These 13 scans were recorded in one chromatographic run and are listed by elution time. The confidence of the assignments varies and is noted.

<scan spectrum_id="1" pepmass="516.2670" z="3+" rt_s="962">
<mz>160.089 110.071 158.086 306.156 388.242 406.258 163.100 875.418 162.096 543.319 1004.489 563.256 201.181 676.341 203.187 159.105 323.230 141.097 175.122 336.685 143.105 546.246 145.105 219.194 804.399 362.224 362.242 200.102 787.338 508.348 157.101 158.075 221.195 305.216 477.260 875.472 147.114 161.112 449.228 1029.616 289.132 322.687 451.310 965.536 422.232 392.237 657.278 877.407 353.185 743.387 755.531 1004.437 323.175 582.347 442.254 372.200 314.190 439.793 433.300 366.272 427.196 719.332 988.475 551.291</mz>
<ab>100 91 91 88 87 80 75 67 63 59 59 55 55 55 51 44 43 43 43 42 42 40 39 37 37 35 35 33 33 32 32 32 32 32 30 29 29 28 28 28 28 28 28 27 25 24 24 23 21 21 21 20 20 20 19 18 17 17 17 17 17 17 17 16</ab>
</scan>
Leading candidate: (itraq8)-THEAQIQEMR, probability 0.99
Monoisotopic mass: 1545.7876 Da | Intensity explained: 28% | Source protein: Myosin-9 (MYH9, A0ABI7YXZ1)
Peak assignments: 175.122 [y1], 306.156 [y2], 563.256 [y4], 676.341 [y5], 804.399 [y6], 1004.489 [y8], 406.258 [b1], 543.319 [b2], 336.685 [b3++], 743.387 [b4], 372.200 [b4++], 289.132 [y2-NH3], 110.071 [imm H]

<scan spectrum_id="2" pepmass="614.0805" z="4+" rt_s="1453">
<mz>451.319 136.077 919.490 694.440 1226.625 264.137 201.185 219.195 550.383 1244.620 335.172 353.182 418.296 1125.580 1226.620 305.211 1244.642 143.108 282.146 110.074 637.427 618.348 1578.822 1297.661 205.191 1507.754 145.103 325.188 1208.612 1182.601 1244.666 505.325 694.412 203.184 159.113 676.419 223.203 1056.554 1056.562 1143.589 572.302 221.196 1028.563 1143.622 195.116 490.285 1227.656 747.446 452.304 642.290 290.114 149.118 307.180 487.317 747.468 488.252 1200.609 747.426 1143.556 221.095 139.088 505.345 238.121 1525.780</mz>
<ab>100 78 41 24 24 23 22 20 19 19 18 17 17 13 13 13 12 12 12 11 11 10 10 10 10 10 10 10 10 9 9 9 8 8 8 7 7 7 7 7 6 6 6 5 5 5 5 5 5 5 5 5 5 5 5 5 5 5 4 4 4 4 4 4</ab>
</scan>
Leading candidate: (itraq8)-LSLEGDHSTPPSAYGSVK(itraq8), probability 0.99
Monoisotopic mass: 2452.3059 Da | Intensity explained: 58% | Source protein: Annexin (ANXA2, A0ABI8A2I2)
Peak assignments: 451.319 [y1], 550.383 [y2], 637.427 [y3], 694.440 [y4], 418.296 [b1], 505.325 [b2], 747.446 [b4], 919.490 [b6], 1056.562 [b7], 1143.589 [b8], 572.302 [b8++], 1244.642 [b9], 1525.780 [b12], 676.419 [y4-H2O], 487.317 [b2-H2O], 1125.580 [b8-H2O], 1226.625 [b9-H2O], 1507.754 [b12-H2O], 1578.822 [b13-H2O], 1028.563 [a7], 282.146 [int(PPS)], 353.182 [int(PPSA)], 110.074 [imm H], 136.077 [imm Y], 305.211 [tag ion]

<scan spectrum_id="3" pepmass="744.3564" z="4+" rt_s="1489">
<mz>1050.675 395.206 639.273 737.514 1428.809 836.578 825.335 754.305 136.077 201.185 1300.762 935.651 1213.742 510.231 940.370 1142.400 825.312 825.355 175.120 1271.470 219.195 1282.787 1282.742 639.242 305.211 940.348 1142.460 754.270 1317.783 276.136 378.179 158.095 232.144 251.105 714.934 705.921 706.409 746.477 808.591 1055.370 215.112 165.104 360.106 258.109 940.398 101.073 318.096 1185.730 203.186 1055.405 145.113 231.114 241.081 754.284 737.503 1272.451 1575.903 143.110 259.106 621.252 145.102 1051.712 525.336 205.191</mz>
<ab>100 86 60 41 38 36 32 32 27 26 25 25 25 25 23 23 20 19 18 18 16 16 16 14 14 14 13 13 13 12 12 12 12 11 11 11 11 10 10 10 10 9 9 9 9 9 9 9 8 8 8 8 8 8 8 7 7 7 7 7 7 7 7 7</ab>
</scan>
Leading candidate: (itraq8)-K(itraq8)VVDYSQFQESDDADEDYGR, probability 0.99
Monoisotopic mass: 2973.4089 Da | Intensity explained: 69% | Source protein: Nuclear casein kinase and cyclin dependent kinase substrate 1 (NUCKS1, A0ABI7XUI0)
Peak assignments: 175.120 [y1], 232.144 [y2], 395.206 [y3], 510.231 [y4], 639.273 [y5], 754.305 [y6], 825.335 [y7], 940.370 [y8], 1055.405 [y9], 1271.470 [y11], 737.514 [b1], 836.578 [b2], 935.651 [b3], 1050.675 [b4], 1213.742 [b5], 1300.762 [b6], 1428.809 [b7], 1575.903 [b8], 158.095 [y1-NH3], 215.112 [y2-NH3], 378.179 [y3-NH3], 621.252 [y5-H2O], 1282.742 [b6-H2O], 705.921 [b7-H2O++], 706.409 [b7-NH3++], 808.591 [a2], 251.105 [int(YS)], 258.109 [int(QE)], 276.136 [int(QF)], 318.096 [int(SDD)], 360.106 [int(DED)], 136.077 [imm Y], 305.211 [tag ion]

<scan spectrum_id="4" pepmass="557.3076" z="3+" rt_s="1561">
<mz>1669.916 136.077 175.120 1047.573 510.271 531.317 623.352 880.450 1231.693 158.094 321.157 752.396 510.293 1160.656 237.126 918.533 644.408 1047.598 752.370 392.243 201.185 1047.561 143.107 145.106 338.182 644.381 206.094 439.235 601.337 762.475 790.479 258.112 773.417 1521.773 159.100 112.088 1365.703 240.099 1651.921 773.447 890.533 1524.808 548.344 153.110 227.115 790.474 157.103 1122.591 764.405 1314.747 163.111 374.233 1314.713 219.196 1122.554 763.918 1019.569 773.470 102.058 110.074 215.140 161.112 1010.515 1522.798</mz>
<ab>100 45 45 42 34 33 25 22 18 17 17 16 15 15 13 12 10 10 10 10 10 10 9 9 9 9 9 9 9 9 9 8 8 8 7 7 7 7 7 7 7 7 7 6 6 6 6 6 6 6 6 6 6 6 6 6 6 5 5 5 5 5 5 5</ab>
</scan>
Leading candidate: (itraq8)-SRLEQEIATYR, probability 0.99
Monoisotopic mass: 1668.9102 Da | Intensity explained: 65%
Peak assignments: 175.120 [y1], 338.182 [y2], 439.235 [y3], 510.271 [y4], 623.352 [y5], 752.396 [y6], 880.450 [y7], 1122.591 [y9], 392.243 [b1], 548.344 [b2], 790.474 [b4], 918.533 [b5], 1047.573 [b6], 1160.656 [b7], 1231.693 [b8], 158.094 [y1-NH3], 321.157 [y2-NH3], 531.317 [b2-NH3], 644.408 [b3-NH3], 773.447 [b4-NH3], 1314.747 [b9-H2O], 762.475 [a4], 890.533 [a5], 1669.916 [p], 112.088 [imm R-NH3], 136.077 [imm Y]

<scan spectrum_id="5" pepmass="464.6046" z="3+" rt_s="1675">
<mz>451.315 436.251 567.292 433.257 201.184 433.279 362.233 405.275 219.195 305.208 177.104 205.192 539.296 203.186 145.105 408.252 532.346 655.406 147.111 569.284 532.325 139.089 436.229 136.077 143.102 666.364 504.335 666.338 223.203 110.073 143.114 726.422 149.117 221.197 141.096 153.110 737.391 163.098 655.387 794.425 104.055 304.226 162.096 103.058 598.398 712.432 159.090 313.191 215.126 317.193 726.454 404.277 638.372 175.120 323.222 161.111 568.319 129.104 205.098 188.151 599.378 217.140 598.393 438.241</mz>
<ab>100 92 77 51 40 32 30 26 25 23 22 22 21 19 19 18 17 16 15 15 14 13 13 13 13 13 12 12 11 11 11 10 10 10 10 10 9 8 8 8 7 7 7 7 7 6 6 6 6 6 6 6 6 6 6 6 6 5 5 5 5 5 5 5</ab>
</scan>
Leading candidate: (itraq8)-MMVAGFK(itraq8), probability 0.99
Monoisotopic mass: 1390.7926 Da | Intensity explained: 36% | Source protein: Uncharacterized protein (HNRNPU, A0ABI7WM29)
Peak assignments: 451.315 [y1], 598.393 [y2], 655.406 [y3], 726.454 [y4], 436.251 [b1], 567.292 [b2], 666.364 [b3], 737.391 [b4], 794.425 [b5], 408.252 [a1], 539.296 [a2], 638.372 [a3], 104.055 [imm M]

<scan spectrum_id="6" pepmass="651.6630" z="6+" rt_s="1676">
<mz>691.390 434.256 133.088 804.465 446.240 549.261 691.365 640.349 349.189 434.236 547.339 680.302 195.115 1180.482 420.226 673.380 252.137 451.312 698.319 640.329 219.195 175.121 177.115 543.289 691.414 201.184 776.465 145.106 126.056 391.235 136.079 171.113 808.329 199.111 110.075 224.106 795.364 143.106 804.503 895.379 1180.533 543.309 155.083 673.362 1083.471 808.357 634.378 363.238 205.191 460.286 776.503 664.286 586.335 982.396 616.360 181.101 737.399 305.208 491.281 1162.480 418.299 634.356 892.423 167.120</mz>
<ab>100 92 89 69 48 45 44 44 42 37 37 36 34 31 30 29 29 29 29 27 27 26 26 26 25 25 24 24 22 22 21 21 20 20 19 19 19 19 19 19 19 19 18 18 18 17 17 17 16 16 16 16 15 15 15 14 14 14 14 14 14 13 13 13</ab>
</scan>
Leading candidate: (itraq8)-ELSGLPSGPSAGSGPPPPPPGPPPPPVPTSSGSDESASR, probability 0.90
Monoisotopic mass: 3903.9433 Da | Intensity explained: 44% | Source protein: Adenylyl cyclase-associated protein (CAP1, A0ABI8AJ08)
Peak assignments: 175.121 [y1], 420.226 [y4], 549.261 [y5], 664.286 [y6], 808.357 [y8], 895.379 [y9], 982.396 [y10], 1083.471 [y11], 434.256 [b1], 547.339 [b2], 634.378 [b3], 691.390 [b4], 804.465 [b5], 1162.480 [y12-H2O], 680.302 [y14-NH3++], 616.360 [b3-H2O], 673.380 [b4-H2O], 252.137 [int(GPP)], 349.189 [int(GPPP)], 391.235 [int(PPPV)], 446.240 [int(PPPPG)], 543.289 [int(PPPPPG)]

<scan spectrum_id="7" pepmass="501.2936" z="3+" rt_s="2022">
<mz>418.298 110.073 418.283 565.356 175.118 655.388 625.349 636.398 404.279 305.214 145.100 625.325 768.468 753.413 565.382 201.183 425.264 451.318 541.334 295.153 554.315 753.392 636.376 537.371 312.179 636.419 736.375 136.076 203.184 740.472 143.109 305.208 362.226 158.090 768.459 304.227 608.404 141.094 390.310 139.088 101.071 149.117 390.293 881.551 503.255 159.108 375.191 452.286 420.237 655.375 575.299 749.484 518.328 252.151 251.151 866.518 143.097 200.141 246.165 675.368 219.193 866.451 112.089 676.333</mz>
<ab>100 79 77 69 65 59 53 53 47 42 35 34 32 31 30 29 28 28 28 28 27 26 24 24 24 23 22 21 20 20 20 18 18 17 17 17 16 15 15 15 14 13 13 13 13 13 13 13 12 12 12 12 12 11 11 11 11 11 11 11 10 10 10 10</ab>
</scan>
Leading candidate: (itraq8)-LFALQAEIHR, probability 0.99
Monoisotopic mass: 1500.8720 Da | Intensity explained: 47% | Source protein: WD repeat-containing protein 91 (WDR91, A0ABI7WWP8)
Peak assignments: 175.118 [y1], 312.179 [y2], 425.264 [y3], 554.315 [y4], 625.349 [y5], 753.392 [y6], 418.298 [b1], 565.356 [b2], 636.398 [b3], 749.484 [b4], 158.090 [y1-NH3], 295.153 [y2-NH3], 736.375 [y6-NH3], 655.388 [b9-H2O++], 537.371 [a2], 608.404 [a3], 251.151 [int(IH)], 101.071 [imm Q], 110.073 [imm H], 305.214 [tag ion]

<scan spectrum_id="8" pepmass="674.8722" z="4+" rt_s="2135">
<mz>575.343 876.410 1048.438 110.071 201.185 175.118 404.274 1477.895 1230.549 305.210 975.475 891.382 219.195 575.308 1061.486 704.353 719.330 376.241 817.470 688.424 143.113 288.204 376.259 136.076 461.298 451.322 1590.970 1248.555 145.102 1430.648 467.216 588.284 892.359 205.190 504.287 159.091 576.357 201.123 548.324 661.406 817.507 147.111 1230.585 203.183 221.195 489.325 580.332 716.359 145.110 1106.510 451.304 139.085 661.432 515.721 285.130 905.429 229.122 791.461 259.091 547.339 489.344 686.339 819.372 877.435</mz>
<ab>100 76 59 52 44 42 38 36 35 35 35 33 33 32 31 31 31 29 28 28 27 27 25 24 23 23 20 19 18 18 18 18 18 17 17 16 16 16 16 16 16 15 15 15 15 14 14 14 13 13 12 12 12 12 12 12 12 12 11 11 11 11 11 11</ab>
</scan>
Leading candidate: (itraq8)-VGNIEIK(itraq8)DLMVGDEASELR, probability 0.99
Monoisotopic mass: 2695.4676 Da | Intensity explained: 39% | Source protein: Actin-related protein 2 (CORO2B, A0ABI7XA77)
Peak assignments: 175.118 [y1], 288.204 [y2], 504.287 [y4], 575.308 [y5], 704.353 [y6], 819.372 [y7], 876.410 [y8], 975.475 [y9], 1106.510 [y10], 404.274 [b1], 461.298 [b2], 575.343 [b3], 688.424 [b4], 817.470 [b5], 1477.895 [b8], 1590.970 [b9], 686.339 [y6-H2O], 305.210 [tag ion]

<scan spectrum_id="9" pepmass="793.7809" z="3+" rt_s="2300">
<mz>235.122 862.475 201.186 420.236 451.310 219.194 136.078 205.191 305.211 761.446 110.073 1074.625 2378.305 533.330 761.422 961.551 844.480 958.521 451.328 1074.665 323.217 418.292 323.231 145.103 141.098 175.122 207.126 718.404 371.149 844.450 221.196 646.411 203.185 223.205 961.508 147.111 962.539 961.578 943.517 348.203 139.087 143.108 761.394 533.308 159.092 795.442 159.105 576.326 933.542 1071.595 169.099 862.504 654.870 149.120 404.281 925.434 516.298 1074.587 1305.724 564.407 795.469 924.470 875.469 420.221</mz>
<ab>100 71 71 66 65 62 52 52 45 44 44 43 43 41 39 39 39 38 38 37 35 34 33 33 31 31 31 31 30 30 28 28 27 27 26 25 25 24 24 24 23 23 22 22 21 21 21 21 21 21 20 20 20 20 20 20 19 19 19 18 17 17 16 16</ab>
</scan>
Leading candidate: (itraq8)-DLLDTVLPHLYNETK(itraq8), probability 0.99
Monoisotopic mass: 2378.3307 Da | Intensity explained: 35% | Source protein: TATA-binding protein interacting (TIP20) domain-containing protein (CAND1, A0ABI7XIP5)
Peak assignments: 451.310 [y1], 795.442 [y4], 958.521 [y5], 1071.595 [y6], 1305.724 [y8], 420.236 [b1], 533.330 [b2], 646.411 [b3], 761.446 [b4], 862.475 [b5], 961.551 [b6], 1074.625 [b7], 654.870 [b9++], 844.480 [b5-H2O], 348.203 [int(LPH)], 110.073 [imm H], 136.078 [imm Y], 305.211 [tag ion]

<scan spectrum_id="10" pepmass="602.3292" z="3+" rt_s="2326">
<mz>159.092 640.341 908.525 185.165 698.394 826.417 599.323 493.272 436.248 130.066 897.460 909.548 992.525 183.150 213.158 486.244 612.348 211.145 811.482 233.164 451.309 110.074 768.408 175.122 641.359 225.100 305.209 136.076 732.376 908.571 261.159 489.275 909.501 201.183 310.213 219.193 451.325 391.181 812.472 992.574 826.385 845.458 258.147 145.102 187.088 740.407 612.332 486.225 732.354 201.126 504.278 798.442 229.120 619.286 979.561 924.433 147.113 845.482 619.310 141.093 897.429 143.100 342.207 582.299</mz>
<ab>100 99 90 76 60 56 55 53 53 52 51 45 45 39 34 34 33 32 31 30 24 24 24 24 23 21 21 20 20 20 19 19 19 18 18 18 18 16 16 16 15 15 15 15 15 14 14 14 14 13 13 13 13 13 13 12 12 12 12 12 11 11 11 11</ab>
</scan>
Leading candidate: (itraq8)-MGFWAPLVLSHSR, probability 0.99
Monoisotopic mass: 1803.9761 Da | Intensity explained: 57% | Source protein: Charged multivesicular body protein 7 (CHMP7, A0ABI8A6T9)
Peak assignments: 175.122 [y1], 486.244 [y4], 599.323 [y5], 698.394 [y6], 811.482 [y7], 908.525 [y8], 979.561 [y9], 436.248 [b1], 493.272 [b2], 640.341 [b3], 826.417 [b4], 897.460 [b5], 582.299 [y5-NH3], 612.348 [a3], 183.150 [int(PL-CO)], 185.165 [int(LV-CO)], 211.145 [int(PL)], 213.158 [int(LV)], 310.213 [int(PLV)], 110.074 [imm H], 159.092 [imm W], 305.209 [tag ion]

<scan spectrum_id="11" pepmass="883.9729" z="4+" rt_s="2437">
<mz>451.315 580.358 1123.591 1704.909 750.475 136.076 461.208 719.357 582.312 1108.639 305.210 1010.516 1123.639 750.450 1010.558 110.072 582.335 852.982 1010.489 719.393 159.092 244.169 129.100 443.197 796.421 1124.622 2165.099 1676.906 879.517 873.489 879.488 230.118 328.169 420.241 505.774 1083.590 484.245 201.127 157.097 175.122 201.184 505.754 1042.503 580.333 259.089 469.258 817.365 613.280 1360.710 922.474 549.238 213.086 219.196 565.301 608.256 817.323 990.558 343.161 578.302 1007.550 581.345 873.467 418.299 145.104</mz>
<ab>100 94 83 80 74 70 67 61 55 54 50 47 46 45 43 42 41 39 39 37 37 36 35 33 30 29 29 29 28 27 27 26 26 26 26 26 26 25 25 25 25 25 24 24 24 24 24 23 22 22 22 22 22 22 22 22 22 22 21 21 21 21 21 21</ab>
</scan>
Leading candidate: (itraq8)-DGIEPGHIPGTVNIPFTDFLTQEGLEK(itraq8), probability 0.99
Monoisotopic mass: 3531.8711 Da | Intensity explained: 38%
Peak assignments: 451.315 [y1], 580.358 [y2], 750.475 [y4], 879.517 [y5], 1007.550 [y6], 420.241 [b1], 719.393 [b4], 873.467 [b6], 1010.516 [b7], 505.774 [b7++], 1123.591 [b8], 796.421 [b13++], 1704.909 [b14], 2165.099 [b18], 990.558 [y6-NH3], 1360.710 [b11-H2O], 879.488 [p-H2O++++], 110.072 [imm H], 305.210 [tag ion]

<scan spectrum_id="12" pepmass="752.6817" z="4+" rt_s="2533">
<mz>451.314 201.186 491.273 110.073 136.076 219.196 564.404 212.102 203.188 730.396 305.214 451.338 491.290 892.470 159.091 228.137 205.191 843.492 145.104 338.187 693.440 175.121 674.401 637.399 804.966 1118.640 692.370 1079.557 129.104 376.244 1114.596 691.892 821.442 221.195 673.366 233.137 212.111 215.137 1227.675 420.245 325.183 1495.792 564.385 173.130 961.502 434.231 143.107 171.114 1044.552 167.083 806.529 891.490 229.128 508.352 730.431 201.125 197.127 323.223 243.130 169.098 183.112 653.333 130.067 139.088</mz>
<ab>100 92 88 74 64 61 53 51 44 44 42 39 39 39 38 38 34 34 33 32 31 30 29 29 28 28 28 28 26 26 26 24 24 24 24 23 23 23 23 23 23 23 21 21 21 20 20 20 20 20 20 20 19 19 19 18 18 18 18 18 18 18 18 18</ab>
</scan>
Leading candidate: (itraq8)-ADPAALMASLHLLPSPTPNLEIK(itraq8), probability 0.90
Monoisotopic mass: 3006.7037 Da | Intensity explained: 31% | Source protein: Aldehyde dehydrogenase domain-containing protein (ALDH1A1, A0ABI7YR29)
Peak assignments: 451.314 [y1], 564.404 [y2], 693.440 [y3], 806.529 [y4], 376.244 [b1], 491.273 [b2], 730.396 [b5], 843.492 [b6], 1495.792 [b12], 804.966 [b13++], 1044.552 [b18++], 691.892 [y10-NH3++], 1114.596 [b9-H2O], 1227.675 [b10-H2O], 325.183 [int(PNL)], 110.073 [imm H]

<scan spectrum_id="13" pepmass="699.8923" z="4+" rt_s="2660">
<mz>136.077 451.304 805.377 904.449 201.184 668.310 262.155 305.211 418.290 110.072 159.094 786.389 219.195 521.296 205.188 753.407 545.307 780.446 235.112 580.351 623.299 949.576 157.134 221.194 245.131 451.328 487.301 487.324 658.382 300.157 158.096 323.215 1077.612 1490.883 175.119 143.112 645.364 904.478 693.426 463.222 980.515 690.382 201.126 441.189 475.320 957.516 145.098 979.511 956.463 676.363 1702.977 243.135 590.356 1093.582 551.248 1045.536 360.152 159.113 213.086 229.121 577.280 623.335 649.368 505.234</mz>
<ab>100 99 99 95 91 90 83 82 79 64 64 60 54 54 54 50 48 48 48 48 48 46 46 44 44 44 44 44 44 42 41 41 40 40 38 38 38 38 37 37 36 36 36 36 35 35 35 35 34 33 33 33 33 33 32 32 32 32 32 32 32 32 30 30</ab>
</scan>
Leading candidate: (itraq8)-TDM(ox)IQALGGVEGILEHTLFK(itraq8), probability 0.45
Peak assignments: 949.576 [y5], 521.296 [b2], 668.310 [b3], 980.515 [b6], 1093.582 [b7], 110.072 [imm H], 305.211 [tag ion]

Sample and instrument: The origin of the sample is Felis catus. Sample details: time: 7 days post-infection. Digestion: trypsin. Note that the instrument was TripleTOF 5600.